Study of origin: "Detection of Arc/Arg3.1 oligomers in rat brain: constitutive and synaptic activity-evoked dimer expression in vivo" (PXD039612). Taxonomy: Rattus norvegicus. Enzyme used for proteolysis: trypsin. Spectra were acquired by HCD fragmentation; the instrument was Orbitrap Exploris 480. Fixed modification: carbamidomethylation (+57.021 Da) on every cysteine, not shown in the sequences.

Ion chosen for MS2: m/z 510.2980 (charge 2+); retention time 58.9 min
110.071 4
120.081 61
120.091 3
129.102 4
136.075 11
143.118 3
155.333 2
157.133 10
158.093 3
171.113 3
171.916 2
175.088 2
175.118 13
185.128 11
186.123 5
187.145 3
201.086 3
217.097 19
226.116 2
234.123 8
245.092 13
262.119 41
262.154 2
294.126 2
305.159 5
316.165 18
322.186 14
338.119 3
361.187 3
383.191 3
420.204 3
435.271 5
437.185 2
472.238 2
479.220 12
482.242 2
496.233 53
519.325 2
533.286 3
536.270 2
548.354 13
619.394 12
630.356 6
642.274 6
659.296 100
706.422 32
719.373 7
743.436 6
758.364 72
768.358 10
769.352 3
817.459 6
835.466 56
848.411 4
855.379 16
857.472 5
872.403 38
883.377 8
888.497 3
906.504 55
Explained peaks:
mz,ion
120.081,imm. F
157.133,a2
158.093,y1-NH3
175.118,y1
185.128,b2
305.159,y2-NH3
322.186,y2
383.191,b4-H2O
435.271,y3
472.238,b5
548.354,y4
619.394,y5
706.422,y6
817.459,y7-H2O
835.466,y7
888.497,y8-H2O
906.504,y8
Hits: {"IAESALIFR": 0.99}
Formula: C47H78N12O13
Monoisotopic mass: 1018.5811 Da
Mass error: +0.3 ppm
Explained intensity: 37%
Bonds covered: 8 of 8
Measured neutral mass: 1018.581 Da